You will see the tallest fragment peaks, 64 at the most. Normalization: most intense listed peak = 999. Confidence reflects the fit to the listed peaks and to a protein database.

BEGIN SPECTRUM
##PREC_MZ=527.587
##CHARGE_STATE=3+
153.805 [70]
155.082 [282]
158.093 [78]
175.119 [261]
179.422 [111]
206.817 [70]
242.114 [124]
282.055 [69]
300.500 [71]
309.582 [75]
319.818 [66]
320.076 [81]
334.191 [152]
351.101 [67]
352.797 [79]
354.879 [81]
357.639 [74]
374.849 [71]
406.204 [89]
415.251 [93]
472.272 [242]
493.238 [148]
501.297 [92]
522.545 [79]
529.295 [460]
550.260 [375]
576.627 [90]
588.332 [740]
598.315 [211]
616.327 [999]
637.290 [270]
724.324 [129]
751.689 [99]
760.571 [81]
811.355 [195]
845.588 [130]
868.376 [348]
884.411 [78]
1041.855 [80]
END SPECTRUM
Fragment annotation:
* 175.119 = y1 +R
* 406.204 = y4 +GSS
* 493.238 = y5 +S
* 550.260 = y6 +G
* 637.290 = y7 +S
* 724.324 = y8 +S
* 811.355 = y9 +S
* 868.376 = y10 +G
* 415.251 = b3 +(tmt)-GGA
* 472.272 = b4 +G
* 529.295 = b5 +G
* 616.327 = b6 +S
* 158.093 = y1-NH3
* 598.315 = b6-H2O
* 501.297 = a5
* 588.332 = a6
* 155.082 = internal-PG
* 242.114 = internal-GSP
Top hit: (tmt)-GGAGGSPGSSSGSGSSR (prob. 0.99)
PTMs: a TMT 6/10/11-plex tag on the N-terminus
Calculated mass: 1579.7389 Da
Cleavages seen: 12 of 16
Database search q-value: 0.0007
From protein: Protein phosphatase 1 regulatory subunit 14C (PPP1R14C, Q8TAE6)
Location: 28-44
Organism: Homo sapiens
Order not fixed by the main ion series: G1-A3, G14-S16

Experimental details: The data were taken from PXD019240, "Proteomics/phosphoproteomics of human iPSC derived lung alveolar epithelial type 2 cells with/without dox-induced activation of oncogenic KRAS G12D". The material is from Homo sapiens. Sample details: strain: iPSC line with NKX2-1 GFP and SFTPC tdTomato reporters; material: iPSC-derived alveolar epithelial type 2 cells; genotype: doxycycline-inducible KRAS G12D in AAVS1; extract: whole proteome; tmt mix: doxycycline vs vehicle. Digestion enzyme: trypsin. Mass spectrometer used: Q Exactive HF-X. Charge deconvolution was applied to those fragments whose charge was readable.